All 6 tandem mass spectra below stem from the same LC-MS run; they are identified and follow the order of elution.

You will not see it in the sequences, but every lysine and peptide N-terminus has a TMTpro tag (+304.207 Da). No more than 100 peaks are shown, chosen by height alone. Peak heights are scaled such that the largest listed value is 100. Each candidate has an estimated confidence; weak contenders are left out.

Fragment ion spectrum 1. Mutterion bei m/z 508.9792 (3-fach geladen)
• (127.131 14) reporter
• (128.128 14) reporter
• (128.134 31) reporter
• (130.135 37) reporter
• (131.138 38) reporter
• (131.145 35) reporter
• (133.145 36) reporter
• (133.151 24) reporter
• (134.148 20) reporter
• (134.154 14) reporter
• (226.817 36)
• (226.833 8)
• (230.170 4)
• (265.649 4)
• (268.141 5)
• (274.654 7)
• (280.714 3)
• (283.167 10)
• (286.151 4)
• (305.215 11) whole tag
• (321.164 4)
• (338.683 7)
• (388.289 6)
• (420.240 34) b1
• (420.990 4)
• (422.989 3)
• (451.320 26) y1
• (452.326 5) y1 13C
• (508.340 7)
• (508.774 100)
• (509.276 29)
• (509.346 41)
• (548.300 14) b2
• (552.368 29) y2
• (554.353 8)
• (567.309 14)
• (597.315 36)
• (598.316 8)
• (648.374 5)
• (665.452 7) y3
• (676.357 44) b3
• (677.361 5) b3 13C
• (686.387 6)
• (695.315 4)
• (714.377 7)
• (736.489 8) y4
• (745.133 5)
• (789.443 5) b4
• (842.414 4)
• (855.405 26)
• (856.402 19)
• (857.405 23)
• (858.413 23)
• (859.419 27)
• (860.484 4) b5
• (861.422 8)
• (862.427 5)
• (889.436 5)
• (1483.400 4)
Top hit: DQQLALTK
Certainty: 0.99
Formula: C55[13C]14H119N13[15N]4O20; Calculated mass: 1523.9168 Da; Mass error: -0.7 ppm; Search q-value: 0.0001; Species: Bdellovibrio bacteriovorus; Order not shown by the fragments: none

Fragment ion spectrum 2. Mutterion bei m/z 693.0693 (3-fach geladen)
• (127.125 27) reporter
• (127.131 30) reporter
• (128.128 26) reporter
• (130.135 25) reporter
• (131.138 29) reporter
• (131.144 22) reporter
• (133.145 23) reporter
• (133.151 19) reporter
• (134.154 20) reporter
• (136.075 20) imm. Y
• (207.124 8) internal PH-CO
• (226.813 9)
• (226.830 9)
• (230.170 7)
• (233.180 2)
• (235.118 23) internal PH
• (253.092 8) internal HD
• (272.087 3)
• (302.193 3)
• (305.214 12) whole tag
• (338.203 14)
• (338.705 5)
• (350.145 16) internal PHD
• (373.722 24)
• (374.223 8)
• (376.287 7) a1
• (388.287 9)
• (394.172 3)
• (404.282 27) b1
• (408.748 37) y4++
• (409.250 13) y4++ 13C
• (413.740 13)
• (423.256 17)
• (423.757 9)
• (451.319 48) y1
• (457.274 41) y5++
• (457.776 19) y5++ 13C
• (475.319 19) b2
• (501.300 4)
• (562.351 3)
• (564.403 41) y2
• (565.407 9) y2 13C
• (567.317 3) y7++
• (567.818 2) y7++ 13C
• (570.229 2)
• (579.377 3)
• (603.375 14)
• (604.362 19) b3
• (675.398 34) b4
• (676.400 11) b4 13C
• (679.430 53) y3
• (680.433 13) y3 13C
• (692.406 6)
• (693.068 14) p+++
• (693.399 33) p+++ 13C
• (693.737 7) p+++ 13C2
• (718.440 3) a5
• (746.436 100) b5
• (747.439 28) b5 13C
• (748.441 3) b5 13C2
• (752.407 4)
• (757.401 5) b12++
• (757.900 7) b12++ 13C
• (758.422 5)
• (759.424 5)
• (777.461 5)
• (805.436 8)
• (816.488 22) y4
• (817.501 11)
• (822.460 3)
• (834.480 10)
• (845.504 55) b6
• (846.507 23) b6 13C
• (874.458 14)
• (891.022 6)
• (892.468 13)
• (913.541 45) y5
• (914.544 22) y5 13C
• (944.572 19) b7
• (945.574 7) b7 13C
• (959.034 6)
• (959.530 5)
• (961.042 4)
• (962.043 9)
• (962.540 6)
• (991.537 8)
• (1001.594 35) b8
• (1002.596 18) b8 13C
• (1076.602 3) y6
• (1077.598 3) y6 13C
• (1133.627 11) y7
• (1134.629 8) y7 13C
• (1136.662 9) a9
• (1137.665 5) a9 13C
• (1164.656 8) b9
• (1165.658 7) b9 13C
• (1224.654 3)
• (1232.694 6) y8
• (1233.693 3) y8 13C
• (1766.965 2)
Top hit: VAEAAVVGYPHDIK
Certainty: 0.99
Formula: C83[13C]14H155N19[15N]4O26; Calculated mass: 2076.1865 Da; Mass error: -0.2 ppm; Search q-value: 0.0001; Species: Bdellovibrio bacteriovorus; Order not shown by the fragments: none
Likely interfering peptide: VAQSDSVINGLKEENQK, 4+, precursor 693.65. Ions: 579.38 y2, 603.38 b3, 805.44 b5, 822.46 y4, 892.47 b6, 991.54 b7

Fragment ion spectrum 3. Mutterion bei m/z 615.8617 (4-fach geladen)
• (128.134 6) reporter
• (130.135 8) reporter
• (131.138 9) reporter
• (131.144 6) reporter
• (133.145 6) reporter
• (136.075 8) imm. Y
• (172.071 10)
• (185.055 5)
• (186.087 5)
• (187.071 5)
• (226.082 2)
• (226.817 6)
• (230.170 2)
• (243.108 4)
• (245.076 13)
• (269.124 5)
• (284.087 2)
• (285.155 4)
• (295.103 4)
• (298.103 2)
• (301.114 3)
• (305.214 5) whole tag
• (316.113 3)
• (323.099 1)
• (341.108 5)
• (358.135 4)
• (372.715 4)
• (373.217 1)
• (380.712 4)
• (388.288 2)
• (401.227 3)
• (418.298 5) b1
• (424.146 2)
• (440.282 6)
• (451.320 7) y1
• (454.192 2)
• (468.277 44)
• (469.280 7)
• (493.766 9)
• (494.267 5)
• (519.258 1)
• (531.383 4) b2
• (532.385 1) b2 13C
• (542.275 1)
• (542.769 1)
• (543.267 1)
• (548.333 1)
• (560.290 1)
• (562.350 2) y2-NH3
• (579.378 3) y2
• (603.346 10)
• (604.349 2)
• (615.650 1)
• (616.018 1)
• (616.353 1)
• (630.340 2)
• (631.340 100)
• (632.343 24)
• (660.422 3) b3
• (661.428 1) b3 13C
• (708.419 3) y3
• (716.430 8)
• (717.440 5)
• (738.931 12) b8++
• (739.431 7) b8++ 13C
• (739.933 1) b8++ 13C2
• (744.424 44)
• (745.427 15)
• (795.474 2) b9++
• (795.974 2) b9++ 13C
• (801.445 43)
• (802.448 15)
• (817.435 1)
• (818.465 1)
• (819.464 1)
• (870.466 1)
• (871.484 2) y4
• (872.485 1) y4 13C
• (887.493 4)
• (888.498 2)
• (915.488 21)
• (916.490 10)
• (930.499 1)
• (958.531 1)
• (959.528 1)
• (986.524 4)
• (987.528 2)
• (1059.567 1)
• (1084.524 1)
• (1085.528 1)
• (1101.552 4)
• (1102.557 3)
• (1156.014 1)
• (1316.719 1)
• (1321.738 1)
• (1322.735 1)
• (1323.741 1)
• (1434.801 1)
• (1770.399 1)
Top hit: LLEGPDKDIYEQK
Certainty: 0.90
Formula: C93[13C]21H185N19[15N]6O33; Calculated mass: 2459.4093 Da; Mass error: +3.4 ppm; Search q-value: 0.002; Species: Bdellovibrio bacteriovorus; Order not shown by the fragments: G4-D8

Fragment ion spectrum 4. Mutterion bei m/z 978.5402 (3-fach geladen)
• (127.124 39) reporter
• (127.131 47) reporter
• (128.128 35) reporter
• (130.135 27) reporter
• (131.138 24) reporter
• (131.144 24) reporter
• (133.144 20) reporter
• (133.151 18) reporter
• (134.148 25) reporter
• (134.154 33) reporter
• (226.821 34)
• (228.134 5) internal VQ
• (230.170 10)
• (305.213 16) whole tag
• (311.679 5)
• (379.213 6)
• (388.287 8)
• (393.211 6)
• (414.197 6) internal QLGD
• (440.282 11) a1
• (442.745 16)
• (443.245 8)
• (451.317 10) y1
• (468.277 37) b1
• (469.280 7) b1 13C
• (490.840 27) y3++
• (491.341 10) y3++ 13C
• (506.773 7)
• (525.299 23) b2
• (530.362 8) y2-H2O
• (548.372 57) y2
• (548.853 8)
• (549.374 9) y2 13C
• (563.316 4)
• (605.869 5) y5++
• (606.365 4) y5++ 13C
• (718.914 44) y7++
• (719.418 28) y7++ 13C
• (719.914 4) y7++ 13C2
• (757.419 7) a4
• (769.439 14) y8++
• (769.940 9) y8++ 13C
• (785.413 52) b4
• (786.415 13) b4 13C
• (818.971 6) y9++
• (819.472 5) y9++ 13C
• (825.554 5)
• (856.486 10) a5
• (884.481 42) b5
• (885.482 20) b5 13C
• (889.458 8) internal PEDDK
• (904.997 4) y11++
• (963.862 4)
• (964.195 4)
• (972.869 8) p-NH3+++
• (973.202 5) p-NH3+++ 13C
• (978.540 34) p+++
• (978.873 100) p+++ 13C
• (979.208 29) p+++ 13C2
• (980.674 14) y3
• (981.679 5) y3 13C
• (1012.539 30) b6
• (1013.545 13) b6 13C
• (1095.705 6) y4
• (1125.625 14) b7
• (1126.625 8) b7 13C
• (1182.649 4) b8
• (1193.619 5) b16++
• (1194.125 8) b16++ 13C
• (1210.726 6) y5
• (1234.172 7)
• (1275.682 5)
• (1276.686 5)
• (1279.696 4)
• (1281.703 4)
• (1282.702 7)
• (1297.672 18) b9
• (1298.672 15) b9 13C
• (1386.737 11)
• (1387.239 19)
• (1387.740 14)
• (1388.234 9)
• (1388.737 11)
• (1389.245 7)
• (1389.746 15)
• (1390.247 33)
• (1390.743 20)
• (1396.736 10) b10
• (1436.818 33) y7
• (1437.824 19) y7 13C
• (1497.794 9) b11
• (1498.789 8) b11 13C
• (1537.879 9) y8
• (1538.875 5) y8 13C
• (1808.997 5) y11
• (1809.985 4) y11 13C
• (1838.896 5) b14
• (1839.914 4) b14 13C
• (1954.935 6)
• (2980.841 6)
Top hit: YGPYVQLGDVTPEDDKPK
Certainty: 0.99
Formula: C115[13C]21H212N24[15N]6O40; Calculated mass: 2932.6004 Da; Mass error: -0.5 ppm; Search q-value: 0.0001; Species: Bdellovibrio bacteriovorus; Order not shown by the fragments: P3-Y4, P12-E13

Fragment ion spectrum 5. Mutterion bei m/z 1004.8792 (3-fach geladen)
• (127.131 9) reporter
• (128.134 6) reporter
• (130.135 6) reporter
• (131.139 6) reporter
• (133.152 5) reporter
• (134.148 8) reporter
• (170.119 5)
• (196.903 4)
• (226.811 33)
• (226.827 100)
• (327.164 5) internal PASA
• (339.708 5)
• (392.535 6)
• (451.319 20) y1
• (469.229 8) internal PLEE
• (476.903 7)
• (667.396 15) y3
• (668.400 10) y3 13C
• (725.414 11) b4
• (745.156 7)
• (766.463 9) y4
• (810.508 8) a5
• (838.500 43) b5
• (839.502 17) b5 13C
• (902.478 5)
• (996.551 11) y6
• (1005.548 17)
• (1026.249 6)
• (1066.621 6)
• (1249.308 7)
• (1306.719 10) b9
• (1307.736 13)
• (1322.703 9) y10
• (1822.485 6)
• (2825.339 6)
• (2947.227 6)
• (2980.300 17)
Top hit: SLYGLPLEEPSLSPASATEVSEK
Certainty: 0.90
Formula: C122[13C]14H220N26[15N]4O45; Calculated mass: 3011.6200 Da; Mass error: -1.4 ppm; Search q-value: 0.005; Species: Bdellovibrio bacteriovorus; Order not shown by the fragments: S1-G4, P6-E9, P10-S13, P14-A17, T18-E19, S21-E22

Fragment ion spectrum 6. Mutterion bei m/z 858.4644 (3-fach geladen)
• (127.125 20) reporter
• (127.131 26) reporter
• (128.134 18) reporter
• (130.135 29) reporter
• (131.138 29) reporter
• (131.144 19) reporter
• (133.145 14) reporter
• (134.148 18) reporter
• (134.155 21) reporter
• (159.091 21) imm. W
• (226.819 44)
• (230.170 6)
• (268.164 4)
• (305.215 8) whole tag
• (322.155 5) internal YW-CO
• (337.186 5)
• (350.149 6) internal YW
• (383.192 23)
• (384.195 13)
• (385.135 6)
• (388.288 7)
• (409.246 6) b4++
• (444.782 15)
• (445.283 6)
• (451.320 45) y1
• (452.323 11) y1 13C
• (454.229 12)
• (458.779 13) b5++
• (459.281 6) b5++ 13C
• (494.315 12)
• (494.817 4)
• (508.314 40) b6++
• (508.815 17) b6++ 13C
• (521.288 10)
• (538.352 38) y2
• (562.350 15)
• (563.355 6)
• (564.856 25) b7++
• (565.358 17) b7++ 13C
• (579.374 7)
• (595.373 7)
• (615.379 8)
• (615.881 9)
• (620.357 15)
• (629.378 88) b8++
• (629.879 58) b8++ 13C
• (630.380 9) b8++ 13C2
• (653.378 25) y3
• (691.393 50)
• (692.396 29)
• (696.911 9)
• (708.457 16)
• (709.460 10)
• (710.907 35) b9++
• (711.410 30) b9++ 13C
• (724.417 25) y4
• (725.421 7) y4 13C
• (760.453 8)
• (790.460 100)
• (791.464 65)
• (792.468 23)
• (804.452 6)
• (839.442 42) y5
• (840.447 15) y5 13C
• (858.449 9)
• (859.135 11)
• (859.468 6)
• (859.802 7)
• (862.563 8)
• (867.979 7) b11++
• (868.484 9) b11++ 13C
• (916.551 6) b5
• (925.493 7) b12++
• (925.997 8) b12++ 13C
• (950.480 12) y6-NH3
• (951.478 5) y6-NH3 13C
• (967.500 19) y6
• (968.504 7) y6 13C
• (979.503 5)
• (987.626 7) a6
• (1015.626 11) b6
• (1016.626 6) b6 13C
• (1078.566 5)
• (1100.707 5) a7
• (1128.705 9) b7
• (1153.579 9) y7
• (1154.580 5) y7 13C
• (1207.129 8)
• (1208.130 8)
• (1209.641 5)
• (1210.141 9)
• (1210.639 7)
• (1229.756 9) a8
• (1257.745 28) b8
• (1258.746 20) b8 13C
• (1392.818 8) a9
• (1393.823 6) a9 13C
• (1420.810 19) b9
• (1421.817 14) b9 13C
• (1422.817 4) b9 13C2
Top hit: RIENVVLEYWQDADSK
Certainty: 0.99
Formula: C103[13C]14H183N25[15N]4O35; Calculated mass: 2572.3782 Da; Mass error: -2.7 ppm; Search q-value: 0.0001; Species: Bdellovibrio bacteriovorus; Order not shown by the fragments: R1-N4

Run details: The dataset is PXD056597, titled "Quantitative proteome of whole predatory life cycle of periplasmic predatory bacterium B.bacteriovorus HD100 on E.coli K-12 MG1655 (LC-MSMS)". The analysed material came from Bdellovibrio bacteriovorus HD100. Recorded for this sample: strain: HD100 and K-12 MG1655; material: cell pellet; genotype: wild type; medium: Ca/HEPES buffer. Protein digestion was performed with trypsin. Note that the instrument was Orbitrap Fusion Lumos.